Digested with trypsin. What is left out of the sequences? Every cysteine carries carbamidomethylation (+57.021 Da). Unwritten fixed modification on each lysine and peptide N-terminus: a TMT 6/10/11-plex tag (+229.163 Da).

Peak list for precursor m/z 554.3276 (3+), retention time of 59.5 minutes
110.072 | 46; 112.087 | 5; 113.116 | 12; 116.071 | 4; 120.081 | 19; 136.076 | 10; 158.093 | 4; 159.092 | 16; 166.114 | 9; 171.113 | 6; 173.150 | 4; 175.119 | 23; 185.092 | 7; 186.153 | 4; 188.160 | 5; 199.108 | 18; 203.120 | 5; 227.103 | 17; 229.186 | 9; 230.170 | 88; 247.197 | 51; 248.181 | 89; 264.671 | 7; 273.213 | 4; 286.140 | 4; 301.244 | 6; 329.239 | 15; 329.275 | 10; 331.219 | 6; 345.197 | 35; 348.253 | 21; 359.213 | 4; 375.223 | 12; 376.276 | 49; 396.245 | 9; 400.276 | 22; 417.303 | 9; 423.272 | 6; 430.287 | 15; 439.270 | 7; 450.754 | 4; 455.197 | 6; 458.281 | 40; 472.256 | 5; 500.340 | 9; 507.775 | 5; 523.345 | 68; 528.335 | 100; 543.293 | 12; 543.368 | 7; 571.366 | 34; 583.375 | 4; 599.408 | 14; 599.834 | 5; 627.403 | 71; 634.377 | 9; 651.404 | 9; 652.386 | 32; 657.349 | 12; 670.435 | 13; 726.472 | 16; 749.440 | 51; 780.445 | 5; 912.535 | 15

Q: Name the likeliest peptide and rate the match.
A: VAQVVADPEFK
ID confidence: 99%
Other candidates: none found

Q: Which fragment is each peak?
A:
120.081 Imm-F
230.170 cleaved tag
286.140 int. VAD
301.244 a1
329.239 b1
375.223 y4^2
376.276 y1
400.276 b2
500.340 a3
523.345 y2
528.335 b3
599.408 a4
627.403 b4
634.377 y3-H2O
652.386 y3
726.472 b5
749.440 y4
912.535 b7

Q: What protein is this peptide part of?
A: Protochlorophyllide reductase (SEA0022, Q935X4), residues 265 to 275; it is shared, with other genes numbering 1.